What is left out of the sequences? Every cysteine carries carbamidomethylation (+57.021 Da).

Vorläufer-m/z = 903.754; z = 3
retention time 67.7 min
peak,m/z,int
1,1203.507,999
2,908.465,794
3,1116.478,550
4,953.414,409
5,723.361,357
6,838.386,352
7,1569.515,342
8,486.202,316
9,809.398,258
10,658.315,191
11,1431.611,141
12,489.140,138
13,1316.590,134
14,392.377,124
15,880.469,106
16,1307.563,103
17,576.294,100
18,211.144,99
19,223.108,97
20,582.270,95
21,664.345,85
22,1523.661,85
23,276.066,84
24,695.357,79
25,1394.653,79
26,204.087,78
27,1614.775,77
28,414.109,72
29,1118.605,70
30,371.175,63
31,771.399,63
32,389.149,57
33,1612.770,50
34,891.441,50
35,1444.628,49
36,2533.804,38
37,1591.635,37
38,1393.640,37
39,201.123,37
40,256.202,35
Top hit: IMAEHLNVPLCDLSYDDFCQIR [almost certain]
Molecular formula: C117H181N31O37S3 | Matched intensity: 75% | Cleavages seen: 13 of 21 | Neutral mass: 2708.240 Da | Order not shown by the fragments: I1-H5, P9-L10, C19-R22
Peak labels: 1203.51 (y9+), 908.47 (b8+), 1116.48 (y8+), 953.41 (y7+), 723.36 (y5+), 838.39 (y6+), 486.20 (PLCD internal), 809.40 (b7+), 1431.61 (y11+), 1316.59 (y10+), 880.47 (a8+), 576.29 (y4+), 211.14 (PL internal), 582.27 (b5+), 276.07 (CD internal), 695.36 (b6+), 1118.61 (b10+), 371.18 (PLC internal), 389.15 (LCD internal), 891.44 (b8-NH3+), 1591.64 (y12+), 1393.64 (b12+), 201.12 (LS internal)

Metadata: Sample: Schistosoma mansoni. Sample conditions: material: esophageal fragment; time: adult, 45 days after mouse infection. Digestion protease: trypsin.